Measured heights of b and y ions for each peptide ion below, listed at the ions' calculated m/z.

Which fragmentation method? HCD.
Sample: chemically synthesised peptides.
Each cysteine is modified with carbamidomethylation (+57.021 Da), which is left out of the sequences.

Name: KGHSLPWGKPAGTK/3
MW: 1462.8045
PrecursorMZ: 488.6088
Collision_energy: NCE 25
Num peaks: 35
147.113 17 y1
186.124 18 b2
237.140 4 y5 2+
248.160 5 y2
262.153 5 b5 2+
301.187 2 y6 2+
310.679 12 b6 2+
323.183 7 b3
329.698 3 y7 2+
376.219 2 y4
403.719 14 b7 2+
410.215 3 b4
422.737 3 y8 2+
432.230 5 b8 2+
471.264 100 y9 2+
473.272 64 y5
496.277 29 b9 2+
523.299 40 b5
527.806 5 y10 2+
571.322 10 y11 2+
580.322 2 b11 2+
601.367 4 y6
608.833 3 b12 2+
620.352 5 b6
639.851 22 y12 2+
658.388 48 y7
659.357 14 b13 2+
668.362 52 y13 2+
806.431 11 b7
844.468 13 y8
863.452 14 b8
941.520 17 y9
991.547 2 b9
1054.604 3 y10
1141.636 3 y11

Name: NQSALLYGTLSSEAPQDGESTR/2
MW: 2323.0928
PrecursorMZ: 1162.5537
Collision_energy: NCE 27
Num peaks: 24
175.119 5 y1
243.109 21 b2
330.141 6 b3
363.199 15 y3
401.178 17 b4
514.262 34 b5
549.263 35 y5
627.346 26 b6
664.290 9 y6
790.409 17 b7
889.401 100 y8
948.479 7 b9
960.438 35 y9
962.468 5 y18 2+
1089.481 16 y10
1176.513 21 y11
1263.545 58 y12
1376.629 24 y13
1435.706 8 b14
1477.677 11 y14
1534.698 57 y15
1697.761 36 y16
1810.845 13 y17
1923.929 5 y18

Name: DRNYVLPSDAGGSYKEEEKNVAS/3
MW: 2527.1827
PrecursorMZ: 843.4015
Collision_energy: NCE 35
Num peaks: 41
106.050 2 y1
177.087 5 y2
272.135 4 b2
275.124 1 b4 2+
276.155 1 y3
324.659 5 b5 2+
381.201 3 b6 2+
386.178 5 b3
429.727 2 b7 2+
473.243 1 b8 2+
517.262 2 y9 2+
518.293 3 y5
530.757 2 b9 2+
549.242 20 b4
566.275 3 b10 2+
594.786 2 b11 2+
598.793 1 y10 2+
623.297 2 b12 2+
647.336 5 y6
648.310 55 b5
699.331 1 y13 2+
734.849 1 y14 2+
761.394 100 b6
776.378 2 y7
812.392 1 b15 2+
858.447 2 b7
876.913 4 b16 2+
884.405 1 y17 2+
905.421 2 y8
941.434 5 b17 2+
945.479 5 b8
1005.956 5 b18 2+
1033.516 2 y9
1060.506 20 b9
1070.003 6 b19 2+
1127.025 1 b20 2+
1131.543 3 b10
1188.564 2 b11
1196.579 1 y10
1245.586 1 b12
1332.618 1 b13